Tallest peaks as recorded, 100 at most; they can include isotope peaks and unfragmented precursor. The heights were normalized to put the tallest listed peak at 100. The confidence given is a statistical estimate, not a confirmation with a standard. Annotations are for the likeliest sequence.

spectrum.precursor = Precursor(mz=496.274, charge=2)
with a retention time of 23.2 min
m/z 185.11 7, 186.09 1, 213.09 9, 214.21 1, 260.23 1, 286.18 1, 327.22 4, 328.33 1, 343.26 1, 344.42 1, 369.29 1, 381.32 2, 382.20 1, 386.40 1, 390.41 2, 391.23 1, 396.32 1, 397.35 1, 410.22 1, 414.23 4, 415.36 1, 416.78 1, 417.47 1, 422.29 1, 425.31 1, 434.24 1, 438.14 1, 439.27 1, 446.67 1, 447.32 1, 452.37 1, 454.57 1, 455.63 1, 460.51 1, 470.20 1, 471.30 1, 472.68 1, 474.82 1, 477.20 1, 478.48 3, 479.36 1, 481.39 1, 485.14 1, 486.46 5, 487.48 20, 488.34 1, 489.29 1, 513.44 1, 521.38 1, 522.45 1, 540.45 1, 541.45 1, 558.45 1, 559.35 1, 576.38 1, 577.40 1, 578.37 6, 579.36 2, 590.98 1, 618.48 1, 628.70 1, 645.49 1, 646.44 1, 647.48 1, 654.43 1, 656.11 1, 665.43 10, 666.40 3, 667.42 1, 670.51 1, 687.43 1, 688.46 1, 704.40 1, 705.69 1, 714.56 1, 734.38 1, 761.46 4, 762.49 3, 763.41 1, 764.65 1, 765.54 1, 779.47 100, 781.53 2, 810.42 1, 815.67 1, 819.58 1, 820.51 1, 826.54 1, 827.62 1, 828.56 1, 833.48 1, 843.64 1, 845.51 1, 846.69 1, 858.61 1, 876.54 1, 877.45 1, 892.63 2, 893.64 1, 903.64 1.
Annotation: y8 = 779.47, parent-H2O²⁺ = 487.48, y7 = 665.43, b2 = 213.09, a2 = 185.11, y6 = 578.37, b4 = 414.23, y8-H2O = 761.46, b3 = 327.22, y7 13C = 666.40, y6 13C = 579.36, b4 13C = 415.36
Best match: VINSGSSSIK
Conf.: 99%
Modified residues: none
Molecular formula: C41H74N12O16
Cleavages seen: 3 of 9
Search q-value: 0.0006
From protein: Acetate kinase (ackA, Q6MTX5)
Residues whose order the peaks leave open: V1-I2, G5-K10

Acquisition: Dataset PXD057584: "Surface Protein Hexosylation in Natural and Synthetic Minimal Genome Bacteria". Species listed for the study: Mycoplasmoides genitalium G37 and Mycoplasma mycoides subsp. capri str. GM12. Experimental condition: strain: JCVI-Syn3A; material: membrane-enriched cell fraction; genotype: synthetic minimal genome; medium: SP4 medium with 3 mg/mL maltose; time: stationary phase; extract: trypsin/Lys-C digest, C18 cleanup. Protease for the digest: trypsin. These spectra were measured on LTQ Orbitrap Velos Pro. Fragments were measured at unit resolution, so match them within 0.5 m/z.